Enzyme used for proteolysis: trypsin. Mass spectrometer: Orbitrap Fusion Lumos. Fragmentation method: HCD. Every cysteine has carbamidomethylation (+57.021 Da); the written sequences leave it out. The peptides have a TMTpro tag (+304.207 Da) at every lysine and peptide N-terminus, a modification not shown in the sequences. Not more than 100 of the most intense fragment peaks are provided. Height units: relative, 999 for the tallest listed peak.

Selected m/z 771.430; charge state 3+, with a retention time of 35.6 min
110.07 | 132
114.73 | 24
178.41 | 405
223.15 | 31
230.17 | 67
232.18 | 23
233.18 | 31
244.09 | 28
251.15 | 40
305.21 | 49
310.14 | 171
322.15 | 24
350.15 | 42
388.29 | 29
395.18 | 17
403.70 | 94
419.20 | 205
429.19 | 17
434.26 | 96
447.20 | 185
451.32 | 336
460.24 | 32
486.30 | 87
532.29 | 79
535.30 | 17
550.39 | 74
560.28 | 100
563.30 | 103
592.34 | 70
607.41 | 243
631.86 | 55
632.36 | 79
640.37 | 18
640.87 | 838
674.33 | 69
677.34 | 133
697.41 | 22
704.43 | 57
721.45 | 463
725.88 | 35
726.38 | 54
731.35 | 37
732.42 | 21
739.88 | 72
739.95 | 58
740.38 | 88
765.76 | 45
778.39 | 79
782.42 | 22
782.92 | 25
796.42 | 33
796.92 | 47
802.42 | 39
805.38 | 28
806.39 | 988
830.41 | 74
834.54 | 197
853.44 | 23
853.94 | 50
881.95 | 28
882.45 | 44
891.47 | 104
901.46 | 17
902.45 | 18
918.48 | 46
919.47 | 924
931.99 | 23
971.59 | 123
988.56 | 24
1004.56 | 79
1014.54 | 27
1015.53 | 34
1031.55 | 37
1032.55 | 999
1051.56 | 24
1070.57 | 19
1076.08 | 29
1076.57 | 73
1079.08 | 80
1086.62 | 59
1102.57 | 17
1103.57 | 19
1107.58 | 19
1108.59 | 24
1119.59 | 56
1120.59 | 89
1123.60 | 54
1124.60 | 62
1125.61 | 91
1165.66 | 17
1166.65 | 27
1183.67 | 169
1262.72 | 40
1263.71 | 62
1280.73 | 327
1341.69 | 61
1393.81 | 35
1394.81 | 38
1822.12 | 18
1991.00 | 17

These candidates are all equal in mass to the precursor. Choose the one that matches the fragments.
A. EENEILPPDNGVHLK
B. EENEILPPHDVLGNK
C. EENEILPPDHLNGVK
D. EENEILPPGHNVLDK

C, sequence EENEILPPDHLNGVK.

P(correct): 0.99
Peak assignments: Imm-H (110.07), internal-HL-28 (223.15), internal-EN (244.09), internal-HL (251.15), tag ion (305.21), internal-PPD (310.14), internal-PDH (350.15), b1 (434.26), internal-PPDH (447.20), y1 (451.32), y6(2+) (486.30), a2 (535.30), y2 (550.39), internal-PPDHL (560.28), b2 (563.30), y8(2+) (592.34), y3 (607.41), y9-18(2+) (631.86), y9-17(2+) (632.36), y9(2+) (640.87), internal-PPDHLN (674.33), b3 (677.34), y10(2+) (697.41), y4-17 (704.43), y4 (721.45), b10(2+) (739.88), b10(2+)+i (740.38), precursor-17(3+) (765.76), a4 (778.39), b11(2+) (796.42), b11(2+)+i (796.92), b4 (806.39), y5 (834.54), b12(2+) (853.44), b13(2+) (881.95), b13(2+)+i (882.45), a5 (891.47), b5-18 (901.46), b5-17 (902.45), b5 (919.47), y6 (971.59), a6 (1004.56), b6-18 (1014.54), b6-17 (1015.53), b6 (1032.55), y7 (1086.62), y8-18 (1165.66), y8-17 (1166.65), y8 (1183.67), y9-18 (1262.72), y9-17 (1263.71), y9 (1280.73), b9 (1341.69), y10 (1393.81), y10+i (1394.81)